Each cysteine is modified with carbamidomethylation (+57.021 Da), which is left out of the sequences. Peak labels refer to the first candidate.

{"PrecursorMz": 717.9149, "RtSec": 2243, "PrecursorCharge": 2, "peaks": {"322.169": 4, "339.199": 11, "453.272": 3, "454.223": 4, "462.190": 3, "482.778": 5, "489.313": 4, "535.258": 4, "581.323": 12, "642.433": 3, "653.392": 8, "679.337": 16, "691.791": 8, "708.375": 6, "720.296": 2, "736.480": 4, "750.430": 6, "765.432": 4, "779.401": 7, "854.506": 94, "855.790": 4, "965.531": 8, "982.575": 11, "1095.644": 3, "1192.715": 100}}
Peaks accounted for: 642.433 = y5 | 854.506 = y7 +PD | 982.575 = y8 +Q | 1095.644 = y9 +L | 1192.715 = y10 +P | 653.392 = y11 2+ +L | 453.272 = b4 | 581.323 = b5 +Q | 965.531 = y8-NH3 | 482.778 = y8-H2O 2+ | 679.337 = internal PLQPDQ
Sequence: ELPLQPDQLLLR (very high)
Chemical formula: C65H111N17O19
Calculated monoisotopic mass: 1433.8242 Da
Explained intensity: 79%
Cleavages seen: 6 of 11
Species: Periconia digitata
Order taken from the database: P6-D7, Q8-R12

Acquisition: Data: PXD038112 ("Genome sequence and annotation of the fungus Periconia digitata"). The sample is from Periconia digitata. Digestion of the proteins employed trypsin. Acquired on timsTOF Pro.